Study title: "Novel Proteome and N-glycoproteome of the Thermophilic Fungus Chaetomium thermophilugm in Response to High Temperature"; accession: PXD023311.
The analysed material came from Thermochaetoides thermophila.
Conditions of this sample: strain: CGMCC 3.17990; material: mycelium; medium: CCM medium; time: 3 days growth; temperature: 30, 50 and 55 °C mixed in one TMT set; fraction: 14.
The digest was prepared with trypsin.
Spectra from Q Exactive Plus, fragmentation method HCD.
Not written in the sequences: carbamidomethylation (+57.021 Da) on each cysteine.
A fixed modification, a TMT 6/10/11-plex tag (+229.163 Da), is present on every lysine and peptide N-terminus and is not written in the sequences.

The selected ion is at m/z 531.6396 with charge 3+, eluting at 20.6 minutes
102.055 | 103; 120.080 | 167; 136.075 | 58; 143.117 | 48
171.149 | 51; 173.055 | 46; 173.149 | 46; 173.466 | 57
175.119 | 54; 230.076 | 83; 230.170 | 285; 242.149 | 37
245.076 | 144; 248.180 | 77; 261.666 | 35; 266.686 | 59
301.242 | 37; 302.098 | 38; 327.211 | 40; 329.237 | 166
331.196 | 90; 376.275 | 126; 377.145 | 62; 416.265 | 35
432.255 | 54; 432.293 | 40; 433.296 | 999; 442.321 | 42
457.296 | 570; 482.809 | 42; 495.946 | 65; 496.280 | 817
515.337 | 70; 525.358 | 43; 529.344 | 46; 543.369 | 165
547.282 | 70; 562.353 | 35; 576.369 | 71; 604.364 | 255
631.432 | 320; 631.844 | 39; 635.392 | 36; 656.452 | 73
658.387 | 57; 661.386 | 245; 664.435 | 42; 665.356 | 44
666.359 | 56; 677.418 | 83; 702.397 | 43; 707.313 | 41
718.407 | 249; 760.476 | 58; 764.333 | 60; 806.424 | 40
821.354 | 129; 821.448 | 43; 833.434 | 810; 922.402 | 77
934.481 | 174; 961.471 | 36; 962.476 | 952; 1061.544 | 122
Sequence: unknown
Precursor neutral mass: 1591.897 Da